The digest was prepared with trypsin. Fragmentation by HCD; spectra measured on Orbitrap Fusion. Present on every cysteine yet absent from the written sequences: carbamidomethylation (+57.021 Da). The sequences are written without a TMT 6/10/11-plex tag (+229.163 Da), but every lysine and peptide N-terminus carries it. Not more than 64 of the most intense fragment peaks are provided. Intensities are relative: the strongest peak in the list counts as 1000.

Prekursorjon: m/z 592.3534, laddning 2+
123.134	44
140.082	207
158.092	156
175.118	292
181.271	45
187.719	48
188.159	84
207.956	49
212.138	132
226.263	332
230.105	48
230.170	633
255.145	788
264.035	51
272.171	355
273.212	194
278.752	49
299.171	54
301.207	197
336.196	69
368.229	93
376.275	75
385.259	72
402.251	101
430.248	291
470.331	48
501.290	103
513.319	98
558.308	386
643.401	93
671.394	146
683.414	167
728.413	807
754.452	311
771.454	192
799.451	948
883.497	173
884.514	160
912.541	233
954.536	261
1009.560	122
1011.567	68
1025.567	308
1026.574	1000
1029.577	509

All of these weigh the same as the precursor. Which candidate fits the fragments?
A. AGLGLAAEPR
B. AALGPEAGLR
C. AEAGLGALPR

AEAGLGALPR, labeled C. Tally of matched b and y ions: 5 for A, 3 for B and 15 for C.

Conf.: very high, 99%
Assignments: 175.12 y1 | 272.17 y2 | 385.26 y3 | 513.32 y5 | 683.41 y7 | 754.45 y8 | 883.50 y9 | 301.21 b1 | 430.25 b2 | 501.29 b3 | 558.31 b4 | 671.39 b5 | 728.41 b6 | 799.45 b7 | 912.54 b8 | 158.09 y1-NH3 | 255.15 y2-NH3 | 368.23 y3-NH3 | 273.21 a1 | 402.25 a2 | 643.40 a5 | 771.45 a7 | 299.17 int(AGLG) | 230.17 cleaved tag